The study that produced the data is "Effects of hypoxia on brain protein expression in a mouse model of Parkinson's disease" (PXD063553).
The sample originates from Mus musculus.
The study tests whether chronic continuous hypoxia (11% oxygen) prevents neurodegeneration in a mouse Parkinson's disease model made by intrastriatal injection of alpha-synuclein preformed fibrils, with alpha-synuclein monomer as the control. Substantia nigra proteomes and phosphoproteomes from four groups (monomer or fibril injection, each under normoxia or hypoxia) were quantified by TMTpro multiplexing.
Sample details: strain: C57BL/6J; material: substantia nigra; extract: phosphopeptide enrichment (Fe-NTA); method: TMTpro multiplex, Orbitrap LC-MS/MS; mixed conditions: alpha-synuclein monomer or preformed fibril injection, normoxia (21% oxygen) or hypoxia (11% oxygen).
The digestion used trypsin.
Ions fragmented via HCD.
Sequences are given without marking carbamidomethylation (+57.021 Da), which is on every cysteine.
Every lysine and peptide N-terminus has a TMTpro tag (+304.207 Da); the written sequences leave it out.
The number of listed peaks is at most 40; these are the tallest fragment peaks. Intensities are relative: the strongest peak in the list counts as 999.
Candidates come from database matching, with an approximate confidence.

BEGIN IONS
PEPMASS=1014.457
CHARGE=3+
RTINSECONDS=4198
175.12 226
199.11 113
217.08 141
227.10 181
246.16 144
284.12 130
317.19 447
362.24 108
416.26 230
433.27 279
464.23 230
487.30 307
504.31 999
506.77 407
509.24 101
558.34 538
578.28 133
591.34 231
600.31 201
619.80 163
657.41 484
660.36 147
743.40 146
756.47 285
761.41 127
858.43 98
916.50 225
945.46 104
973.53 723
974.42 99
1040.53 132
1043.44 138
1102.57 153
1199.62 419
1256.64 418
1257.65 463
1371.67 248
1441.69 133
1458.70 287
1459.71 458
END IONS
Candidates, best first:
#1 GAASST[+79.9663]DS[+79.9663]LDTLSN[+0.9840]GPEGCVVAAVAAR: fairly high
Modified residues: phosphorylation on T6, phosphorylation on S8 and deamidation on N14
Molecular formula: C112[13C]7H200N32[15N]2O52P2S
Monoisotopic mass: 3040.3422 Da
Matched intensity: 84%
Explained peaks: 175.12 is y1 | 199.11 is internal PE-CO | 217.08 is internal DT | 227.10 is internal PE | 246.16 is y2 | 284.12 is internal GPE | 317.19 is y3 | 362.24 is b1 | 416.26 is y4 | 433.27 is b2 | 487.30 is y5 | 504.31 is b3 | 558.34 is y6 | 591.34 is b4 | 600.31 is y12^2+ | 657.41 is y7 | 660.36 is b5-H2O | 756.47 is y8 | 761.41 is b6-H3PO4 | 916.50 is y9 | 973.53 is y10 | 974.42 is b7 | 1043.44 is b8-H3PO4 | 1102.57 is y11 | 1199.62 is y12 | 1256.64 is y13 | 1257.65 is y13 isotope | 1371.67 is y14 | 1458.70 is y15 | 1459.71 is y15 isotope